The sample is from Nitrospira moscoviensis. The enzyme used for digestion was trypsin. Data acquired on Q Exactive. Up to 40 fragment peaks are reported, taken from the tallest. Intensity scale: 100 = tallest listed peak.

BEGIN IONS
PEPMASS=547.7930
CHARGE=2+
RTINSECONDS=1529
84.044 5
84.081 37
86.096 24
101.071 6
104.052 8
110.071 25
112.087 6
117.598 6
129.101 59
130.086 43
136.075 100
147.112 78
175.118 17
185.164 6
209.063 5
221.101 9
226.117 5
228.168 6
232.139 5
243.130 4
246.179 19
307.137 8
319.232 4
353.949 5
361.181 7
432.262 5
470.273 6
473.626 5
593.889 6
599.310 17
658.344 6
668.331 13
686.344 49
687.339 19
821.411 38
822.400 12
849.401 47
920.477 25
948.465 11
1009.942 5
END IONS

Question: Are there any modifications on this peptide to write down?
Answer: Modifications to report: none.

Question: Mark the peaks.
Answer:
  84.044 imm(E-H2O)
  84.081 imm(K-NH3)
  86.096 imm(L/I)
  112.087 imm(R-NH3)
  129.101 y1-H2O
  130.086 y1-NH3
  136.075 imm(Y)
  147.112 y1
  228.168 y2-H2O
  243.130 internal LE
  246.179 y2
  470.273 b4
  599.310 b5
  658.344 a6
  668.331 b6-H2O
  686.344 b6
  821.411 a7
  849.401 b7
  920.477 y8-H2O
  948.465 b8

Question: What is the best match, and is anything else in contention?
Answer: REALESYVK
Posterior probability: 99%

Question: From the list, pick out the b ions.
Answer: b4, b5, b6, b7 and b8.

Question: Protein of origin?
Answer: Ribonuclease Y (rny, A0A0K2GHX4), residues 448 to 456.